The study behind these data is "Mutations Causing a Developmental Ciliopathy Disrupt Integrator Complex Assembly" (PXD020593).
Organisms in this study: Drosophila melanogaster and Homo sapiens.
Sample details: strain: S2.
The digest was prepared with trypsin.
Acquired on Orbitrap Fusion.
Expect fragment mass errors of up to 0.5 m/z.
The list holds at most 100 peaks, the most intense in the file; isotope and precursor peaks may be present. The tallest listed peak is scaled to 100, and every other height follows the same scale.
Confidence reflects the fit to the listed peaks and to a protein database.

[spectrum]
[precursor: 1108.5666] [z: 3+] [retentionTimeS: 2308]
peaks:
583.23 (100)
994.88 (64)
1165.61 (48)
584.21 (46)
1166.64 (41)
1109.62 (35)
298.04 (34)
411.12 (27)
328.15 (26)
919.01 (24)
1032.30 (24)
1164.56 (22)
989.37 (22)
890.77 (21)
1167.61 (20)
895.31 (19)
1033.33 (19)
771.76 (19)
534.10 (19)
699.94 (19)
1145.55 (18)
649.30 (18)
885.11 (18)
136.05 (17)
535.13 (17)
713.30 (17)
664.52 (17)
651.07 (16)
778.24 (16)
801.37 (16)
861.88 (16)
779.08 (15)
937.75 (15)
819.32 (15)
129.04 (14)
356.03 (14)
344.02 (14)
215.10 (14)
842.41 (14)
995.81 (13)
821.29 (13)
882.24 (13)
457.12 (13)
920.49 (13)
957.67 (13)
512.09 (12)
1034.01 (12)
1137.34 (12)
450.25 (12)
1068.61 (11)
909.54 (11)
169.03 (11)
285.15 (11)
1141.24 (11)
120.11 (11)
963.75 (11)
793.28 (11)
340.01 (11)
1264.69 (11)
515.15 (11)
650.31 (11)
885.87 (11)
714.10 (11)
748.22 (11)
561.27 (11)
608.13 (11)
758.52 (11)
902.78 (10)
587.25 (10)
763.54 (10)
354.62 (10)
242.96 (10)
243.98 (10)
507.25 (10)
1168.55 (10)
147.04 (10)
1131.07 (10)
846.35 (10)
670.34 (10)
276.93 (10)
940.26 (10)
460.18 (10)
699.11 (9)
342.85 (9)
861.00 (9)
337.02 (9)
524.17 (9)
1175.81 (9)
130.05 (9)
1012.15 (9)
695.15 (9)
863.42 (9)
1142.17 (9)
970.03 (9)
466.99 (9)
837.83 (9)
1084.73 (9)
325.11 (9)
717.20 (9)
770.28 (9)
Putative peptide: EITPEELQEKSEEILPAEILNGLVDSNWK
Match confidence: 99%
Could also be: none in contention
PTMs: none
Chemical formula: C147H235N35O52
Calculated monoisotopic mass: 3322.6820 Da
Matched intensity: 13%
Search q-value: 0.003
Ion assignments: y1-H2O (129.04) | y1 (147.04) | b2 (242.96) | b3 (344.02) | y4 (534.10) | y5 (649.30) | b6 (699.11) | y6 (748.22) | b13^2 (771.76) | y14^2 (778.24) | b15^2 (885.11) | b8 (940.26) | y9 (1032.30) | y10 (1145.55)